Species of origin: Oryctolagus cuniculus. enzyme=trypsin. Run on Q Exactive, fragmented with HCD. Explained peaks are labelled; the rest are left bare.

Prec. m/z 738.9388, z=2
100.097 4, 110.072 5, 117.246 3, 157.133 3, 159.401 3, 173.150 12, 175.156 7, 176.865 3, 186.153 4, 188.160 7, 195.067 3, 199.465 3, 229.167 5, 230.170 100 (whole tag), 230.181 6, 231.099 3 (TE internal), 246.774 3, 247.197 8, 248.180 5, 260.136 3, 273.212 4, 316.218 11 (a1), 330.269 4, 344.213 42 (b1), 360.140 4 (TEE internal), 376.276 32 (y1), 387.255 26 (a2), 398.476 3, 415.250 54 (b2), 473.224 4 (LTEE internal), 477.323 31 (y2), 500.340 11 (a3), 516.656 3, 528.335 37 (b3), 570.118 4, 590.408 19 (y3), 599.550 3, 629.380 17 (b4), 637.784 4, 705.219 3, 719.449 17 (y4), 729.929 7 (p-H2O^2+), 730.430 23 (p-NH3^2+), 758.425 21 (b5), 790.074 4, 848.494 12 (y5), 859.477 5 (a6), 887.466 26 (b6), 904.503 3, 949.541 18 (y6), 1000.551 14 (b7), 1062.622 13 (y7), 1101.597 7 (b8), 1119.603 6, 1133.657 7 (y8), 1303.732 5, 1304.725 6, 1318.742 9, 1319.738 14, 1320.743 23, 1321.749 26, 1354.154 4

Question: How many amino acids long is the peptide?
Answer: The peptide is 9 residues long.

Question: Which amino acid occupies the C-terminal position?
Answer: That is lysine (K).

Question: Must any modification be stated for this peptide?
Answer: Reportable modification: yes; a TMT 6/10/11-plex tag on the N-terminus and a TMT 6/10/11-plex tag on K9.

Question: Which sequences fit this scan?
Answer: [TMT6plex]-NALTEELTK[TMT6plex], probability 99%